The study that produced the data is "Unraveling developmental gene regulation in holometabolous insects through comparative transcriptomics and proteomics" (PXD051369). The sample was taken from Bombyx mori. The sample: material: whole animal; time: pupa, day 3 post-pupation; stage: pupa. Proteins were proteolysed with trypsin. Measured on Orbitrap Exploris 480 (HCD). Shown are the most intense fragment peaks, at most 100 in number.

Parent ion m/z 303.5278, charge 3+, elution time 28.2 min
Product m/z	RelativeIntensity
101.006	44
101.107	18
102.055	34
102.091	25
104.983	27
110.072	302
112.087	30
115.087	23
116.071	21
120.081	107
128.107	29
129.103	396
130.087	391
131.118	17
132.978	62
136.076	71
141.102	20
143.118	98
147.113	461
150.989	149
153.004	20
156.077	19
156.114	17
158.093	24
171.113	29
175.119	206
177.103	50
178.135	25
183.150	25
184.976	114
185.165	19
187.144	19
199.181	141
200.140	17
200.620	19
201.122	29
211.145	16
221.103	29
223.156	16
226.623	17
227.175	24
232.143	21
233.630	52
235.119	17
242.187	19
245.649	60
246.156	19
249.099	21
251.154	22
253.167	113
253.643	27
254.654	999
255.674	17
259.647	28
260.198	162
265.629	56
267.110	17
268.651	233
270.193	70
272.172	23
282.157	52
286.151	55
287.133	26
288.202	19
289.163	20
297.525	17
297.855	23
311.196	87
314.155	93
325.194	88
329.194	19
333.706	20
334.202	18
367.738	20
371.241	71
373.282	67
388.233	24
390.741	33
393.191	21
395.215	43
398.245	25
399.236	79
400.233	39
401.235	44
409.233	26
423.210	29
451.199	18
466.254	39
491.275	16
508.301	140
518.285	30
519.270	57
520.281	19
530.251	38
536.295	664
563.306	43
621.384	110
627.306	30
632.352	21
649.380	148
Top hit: LREHLIK - very strong, 99%
Theoretical neutral mass: 907.5603 Da
Share of listed intensity explained: 54%
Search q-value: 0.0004
Protein match: Hypoxia up-regulated protein 1 (101746297, A0A1L6UW57)
Location: 275-281
Taxon: Bombyx mori
Order not shown by the fragments: none
Assigned peaks: 147.113 y1, 260.198 y2, 373.282 y3, 187.144 y3(2+), 255.674 y4(2+), 398.245 y6(2+), 270.193 b2, 399.236 b3, 536.295 b4, 268.651 b4(2+), 649.380 b5, 325.194 b5(2+), 129.103 y1-H2O, 130.087 y1-NH3, 242.187 y2-H2O, 253.167 b2-NH3, 518.285 b4-H2O, 519.270 b4-NH3, 259.647 b4-H2O(2+), 632.352 b5-NH3, 371.241 a3, 508.301 a4, 621.384 a5, 297.525 precursor-H2O(3+), 297.855 precursor-NH3(3+), 199.181 LI-CO internal, 227.175 LI internal, 249.099 EH-H2O internal, 267.110 EH internal, 286.151 RE internal, 423.210 REH internal, 101.107 immonium K, 102.055 immonium E, 110.072 immonium H, 112.087 immonium R-NH3